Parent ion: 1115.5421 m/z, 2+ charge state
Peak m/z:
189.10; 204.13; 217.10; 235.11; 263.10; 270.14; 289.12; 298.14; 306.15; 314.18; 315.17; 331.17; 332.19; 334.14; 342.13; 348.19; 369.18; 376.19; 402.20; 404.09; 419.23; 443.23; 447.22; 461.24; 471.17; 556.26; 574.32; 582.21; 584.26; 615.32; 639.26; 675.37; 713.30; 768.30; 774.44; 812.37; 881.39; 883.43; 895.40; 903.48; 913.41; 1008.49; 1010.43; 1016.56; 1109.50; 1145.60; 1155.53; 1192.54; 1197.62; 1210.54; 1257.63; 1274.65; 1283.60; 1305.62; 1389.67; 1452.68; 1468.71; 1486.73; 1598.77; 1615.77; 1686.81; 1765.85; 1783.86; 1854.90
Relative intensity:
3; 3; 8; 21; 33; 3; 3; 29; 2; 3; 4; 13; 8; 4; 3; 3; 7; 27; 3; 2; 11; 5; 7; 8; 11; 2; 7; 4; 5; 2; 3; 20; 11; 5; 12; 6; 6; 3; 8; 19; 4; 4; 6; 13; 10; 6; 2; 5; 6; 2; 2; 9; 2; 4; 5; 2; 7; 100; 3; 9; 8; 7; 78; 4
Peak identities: 204.13 [y2]; 332.19 [y3]; 461.24 [y4]; 574.32 [y5]; 675.37 [y6]; 774.44 [y7]; 903.48 [y8]; 1016.56 [y9]; 1145.60 [y10]; 1274.65 [y11]; 1389.67 [y12]; 1486.73 [y13]; 1615.77 [y14]; 1686.81 [y15]; 1783.86 [y16]; 1854.90 [y17]; 263.10 [b2]; 376.19 [b3]; 447.22 [b4]; 615.32 [b6]; 314.18 [y3-H2O]; 315.17 [y3-NH3]; 443.23 [y4-H2O]; 1257.63 [y11-NH3]; 1468.71 [y13-H2O]; 1765.85 [y16-H2O]; 883.43 [y16-H2O^2]; 235.11 [a2]; 348.19 [a3]; 419.23 [a4]; 298.14 [PAE internal]; 342.13 [EPD internal]; 369.18 [APAE internal]; 471.17 [EPDE internal]; 584.26 [PDEEI internal]; 639.26 [PAEPDE internal]; 713.30 [PDEEIE internal]
ID: N(+0.98)FLAPAEPDEEIEVTIEQGK, probability 98%
Modifications: deamidation on N1
Calculated mass: 2229.0689 Da
Mass error: +0.3 ppm
Share of listed intensity explained: 81%
Bond coverage: 17 of 19
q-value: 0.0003
Organism: Saccharomyces cerevisiae
Stretches of unproven order: N1-F2, G19-K20

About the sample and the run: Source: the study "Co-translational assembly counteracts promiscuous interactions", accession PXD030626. This one is from Saccharomyces cerevisiae. Recorded for this sample: material: affinity pull-down eluate. For digestion, trypsin was used. The mass spectrometer was Orbitrap Fusion Lumos. Peaks come from MaxQuant's processed lists, in which most multiply charged fragments are given as 1+.